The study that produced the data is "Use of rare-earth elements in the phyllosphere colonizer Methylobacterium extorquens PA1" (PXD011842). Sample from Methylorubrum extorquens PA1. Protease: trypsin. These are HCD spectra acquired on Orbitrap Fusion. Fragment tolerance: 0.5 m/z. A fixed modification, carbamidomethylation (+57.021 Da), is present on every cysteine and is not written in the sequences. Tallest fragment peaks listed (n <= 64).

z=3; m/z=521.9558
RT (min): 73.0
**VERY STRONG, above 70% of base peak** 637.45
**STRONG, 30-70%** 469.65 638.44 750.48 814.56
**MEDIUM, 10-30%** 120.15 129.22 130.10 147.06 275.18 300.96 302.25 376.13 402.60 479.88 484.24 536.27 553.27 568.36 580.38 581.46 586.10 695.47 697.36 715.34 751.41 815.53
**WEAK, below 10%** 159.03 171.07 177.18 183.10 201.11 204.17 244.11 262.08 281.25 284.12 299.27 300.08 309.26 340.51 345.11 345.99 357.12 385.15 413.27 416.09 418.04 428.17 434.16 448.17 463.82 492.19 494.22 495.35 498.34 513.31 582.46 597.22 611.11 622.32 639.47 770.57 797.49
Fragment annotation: 120.15 (immonium F), 130.10 (y1-NH3), 147.06 (y1), 159.03 (immonium W), 183.10 (b2-NH3), 204.17 (y2), 275.18 (y3), 376.13 (y4 or y8++), 428.17 (b4), 580.38 (y6), 586.10 (b11-H2O++), 637.45 (y7), 638.44 (y7 13C), 697.36 (b6-H2O), 715.34 (b6), 750.48 (y8), 751.41 (y8 13C), 797.49 (b7-NH3), 814.56 (b7)
First choice: AKIDWTVLGGFTAGK 99%
Mods: none; Molecular formula: C73H114N18O20; Intensity explained: 48%; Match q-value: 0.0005; Protein match: Probable cytosol aminopeptidase (pepA, A9VXD6); Precursor neutral mass: 1562.846 Da